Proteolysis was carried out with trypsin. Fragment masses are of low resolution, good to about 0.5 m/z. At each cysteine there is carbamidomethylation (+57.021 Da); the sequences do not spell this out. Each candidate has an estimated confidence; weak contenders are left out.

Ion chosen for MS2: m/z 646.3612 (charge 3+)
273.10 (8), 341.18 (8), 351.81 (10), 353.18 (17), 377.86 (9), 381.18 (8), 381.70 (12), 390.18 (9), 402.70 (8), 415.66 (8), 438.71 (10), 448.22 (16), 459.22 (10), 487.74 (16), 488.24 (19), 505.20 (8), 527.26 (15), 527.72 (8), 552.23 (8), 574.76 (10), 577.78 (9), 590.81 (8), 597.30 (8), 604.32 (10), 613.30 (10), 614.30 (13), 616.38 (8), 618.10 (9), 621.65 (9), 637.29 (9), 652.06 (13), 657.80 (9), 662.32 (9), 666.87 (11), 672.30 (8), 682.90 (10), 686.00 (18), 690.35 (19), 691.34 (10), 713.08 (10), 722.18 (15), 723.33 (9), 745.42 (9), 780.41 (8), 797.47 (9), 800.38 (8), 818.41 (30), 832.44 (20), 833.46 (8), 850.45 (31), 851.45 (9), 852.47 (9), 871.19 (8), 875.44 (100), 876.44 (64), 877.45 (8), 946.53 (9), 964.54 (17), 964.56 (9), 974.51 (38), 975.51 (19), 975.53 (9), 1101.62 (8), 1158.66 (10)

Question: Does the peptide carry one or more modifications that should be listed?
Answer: Yes, a diglycine remnant of ubiquitin on K14.

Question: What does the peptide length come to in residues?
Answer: Peptide length = 18 residues.

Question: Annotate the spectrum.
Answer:
448.22  y4
690.35  y5 +K[GG]
818.41  y7 +GA
875.44  y8 +G
974.51  y9 +V
488.24  y9++
1158.66  y11 +AI
341.18  b6++
390.18  b7++ +V
850.45  b8 +A
745.42  b14++
672.30  y5-H2O
800.38  y7-H2O
662.32  b6-H2O
832.44  b8-H2O
1101.62  b11-H2O
691.34  y5 isotope
851.45  b8 isotope
876.44  y8 isotope
975.51  y9 isotope

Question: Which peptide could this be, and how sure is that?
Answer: EPEKPVVAIVGGAK[GG]VSDK
Probability correct: 0.99
Not ruled out: none

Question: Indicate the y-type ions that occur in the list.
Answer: y4, y5, y7, y8, y9 and y11.

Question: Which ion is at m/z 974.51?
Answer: The peak at m/z 974.51 is assigned to y9, which represents the last 9 residues (VGGAKVSDK), charge 1+.

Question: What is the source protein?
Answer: Phosphoglycerate kinase (PGKS, Q66PT2), residues 194 to 211.